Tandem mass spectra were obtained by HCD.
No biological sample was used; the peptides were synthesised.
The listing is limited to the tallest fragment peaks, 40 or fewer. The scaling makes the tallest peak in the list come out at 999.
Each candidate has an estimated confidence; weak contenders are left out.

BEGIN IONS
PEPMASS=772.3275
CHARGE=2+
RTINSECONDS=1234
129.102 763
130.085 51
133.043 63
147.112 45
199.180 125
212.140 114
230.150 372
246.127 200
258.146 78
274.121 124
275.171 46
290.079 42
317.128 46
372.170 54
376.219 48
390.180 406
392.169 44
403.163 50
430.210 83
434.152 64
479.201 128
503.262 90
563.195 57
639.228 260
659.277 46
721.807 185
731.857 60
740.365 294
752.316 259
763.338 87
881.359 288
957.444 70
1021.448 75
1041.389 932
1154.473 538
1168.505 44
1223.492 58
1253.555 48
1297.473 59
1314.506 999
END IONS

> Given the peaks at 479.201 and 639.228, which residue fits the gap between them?
Spacing 160.027 -> cysteine (C) with carbamidomethylation, residue mass 160.031.

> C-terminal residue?
R (arginine).

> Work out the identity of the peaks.
392.169 (y3), 479.201 (y4), 639.228 (y5), 752.316 (y6), 881.359 (y7), 1041.389 (y8), 1154.473 (y9), 1314.506 (y10), 721.807 (y11++), 230.150 (b2), 390.180 (b3), 503.262 (b4), 1297.473 (y10-NH3), 212.140 (b2-H2O), 372.170 (b3-H2O), 246.127 (C[+57.0215]I-CO internal), 274.121 (C[+57.0215]I internal), 290.079 (C[+57.0215]E internal), 403.163 (IC[+57.0215]E internal), 434.152 (C[+57.0215]IC[+57.0215] internal), 563.195 (C[+57.0215]IC[+57.0215]E internal), 133.043 (imm C(cam))

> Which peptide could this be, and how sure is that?
TKC[+57.0215]IC[+57.0215]ELC[+57.0215]SC[+57.0215]GR
Est. probability: 0.99

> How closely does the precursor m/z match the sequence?
m/z calculated: 772.3278. Resulting error: -0.4 ppm.